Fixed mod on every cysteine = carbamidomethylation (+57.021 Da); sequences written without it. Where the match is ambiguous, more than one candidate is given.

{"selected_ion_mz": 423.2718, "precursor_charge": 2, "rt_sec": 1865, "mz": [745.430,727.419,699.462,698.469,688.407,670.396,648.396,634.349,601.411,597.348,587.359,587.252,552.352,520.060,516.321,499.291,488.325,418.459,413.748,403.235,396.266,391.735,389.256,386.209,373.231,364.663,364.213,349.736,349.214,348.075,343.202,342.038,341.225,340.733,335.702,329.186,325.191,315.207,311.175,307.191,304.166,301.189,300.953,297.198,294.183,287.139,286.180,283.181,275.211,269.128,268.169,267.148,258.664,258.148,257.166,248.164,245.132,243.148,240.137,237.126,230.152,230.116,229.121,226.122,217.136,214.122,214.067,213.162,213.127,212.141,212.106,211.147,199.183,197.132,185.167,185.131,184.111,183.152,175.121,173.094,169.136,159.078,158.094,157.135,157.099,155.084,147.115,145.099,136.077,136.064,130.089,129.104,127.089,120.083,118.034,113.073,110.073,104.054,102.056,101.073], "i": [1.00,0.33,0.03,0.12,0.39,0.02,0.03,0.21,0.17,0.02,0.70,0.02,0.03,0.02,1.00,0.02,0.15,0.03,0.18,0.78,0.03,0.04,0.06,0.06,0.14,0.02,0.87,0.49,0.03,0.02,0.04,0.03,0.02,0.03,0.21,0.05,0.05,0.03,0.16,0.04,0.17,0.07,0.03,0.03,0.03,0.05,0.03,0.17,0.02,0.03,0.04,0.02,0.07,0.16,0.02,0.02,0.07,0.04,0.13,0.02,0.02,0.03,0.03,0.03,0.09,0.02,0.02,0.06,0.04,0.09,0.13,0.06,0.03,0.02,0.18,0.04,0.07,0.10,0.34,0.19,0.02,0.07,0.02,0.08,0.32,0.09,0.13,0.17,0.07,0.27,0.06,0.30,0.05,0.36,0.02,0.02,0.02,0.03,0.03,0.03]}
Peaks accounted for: 349.74 = y6(2+) | 120.08 = imm. F | 129.10 = y1-H2O | 601.41 = y5 | 488.33 = y4 | 147.12 = y1 | 698.47 = y6 | 217.14 = a2 | 245.13 = b2 | 130.09 = y1-NH3 | 389.26 = y3 | 275.21 = y2 | 341.23 = y6-NH3(2+)
Peptide candidates: {"FPIVNKK": "fairly high"}
Mods: none
Elemental formula: C41H68N10O9
Theoretical neutral mass: 844.5171 Da
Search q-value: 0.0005
Apparently also in the isolation window: VGTAIVER [z=2] - 157.10 = b2 | 175.12 = y1 | 258.15 = b3 | 304.17 = y2 | 329.19 = b4 | 403.24 = y3 | 516.32 = y4 | 587.36 = y5 | 688.41 = y6 | 745.43 = y7

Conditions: Sample details: material: bacterial cells; medium: meat simulation medium; time: exponential growth phase. Cleavage enzyme: trypsin. Spectra were acquired by HCD fragmentation; the instrument was Q Exactive HF-X.